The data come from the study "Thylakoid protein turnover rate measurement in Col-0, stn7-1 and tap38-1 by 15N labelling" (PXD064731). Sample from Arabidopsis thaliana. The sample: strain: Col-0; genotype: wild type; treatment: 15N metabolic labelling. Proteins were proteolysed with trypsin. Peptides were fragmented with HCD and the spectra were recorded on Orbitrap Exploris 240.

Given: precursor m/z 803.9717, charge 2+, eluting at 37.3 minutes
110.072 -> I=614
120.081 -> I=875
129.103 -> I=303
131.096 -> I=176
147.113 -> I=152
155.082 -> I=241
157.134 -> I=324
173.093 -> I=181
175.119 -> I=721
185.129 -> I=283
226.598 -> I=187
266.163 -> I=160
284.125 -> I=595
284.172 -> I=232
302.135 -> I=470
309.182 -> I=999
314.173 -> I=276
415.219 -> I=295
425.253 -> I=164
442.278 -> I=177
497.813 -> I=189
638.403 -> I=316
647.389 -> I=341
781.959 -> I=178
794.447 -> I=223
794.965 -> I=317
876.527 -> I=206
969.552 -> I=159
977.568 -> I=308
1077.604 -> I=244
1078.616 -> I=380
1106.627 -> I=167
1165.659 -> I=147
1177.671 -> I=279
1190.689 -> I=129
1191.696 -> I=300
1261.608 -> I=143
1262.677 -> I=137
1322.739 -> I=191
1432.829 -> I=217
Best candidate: AIEVAETVRPVPGLR
Reliability: high, 90%
Close rivals: n/a
Modified residues: none
Elemental formula: C71H123N21O21
Error: +5.4 ppm
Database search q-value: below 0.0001
Observed mass: 1605.929 Da
Order not fixed by the main ion series: A1-I2, V4-E6, T7-R9, P10-V11, P12-L14
Interpreted peaks: a2 at 157.134, y1 at 175.119, b2 at 185.129, int. AET-H2O at 284.125, int. AET at 302.135, b3 at 314.173, y4-NH3 at 425.253, y4 at 442.278, y9(2+) at 497.813, y6 at 638.403, y12(2+) at 647.389, parent-H2O(2+) at 794.965, b9 at 969.552, y10-NH3 at 1106.627, b11 at 1165.659, y11-NH3 at 1177.671, b14 at 1432.829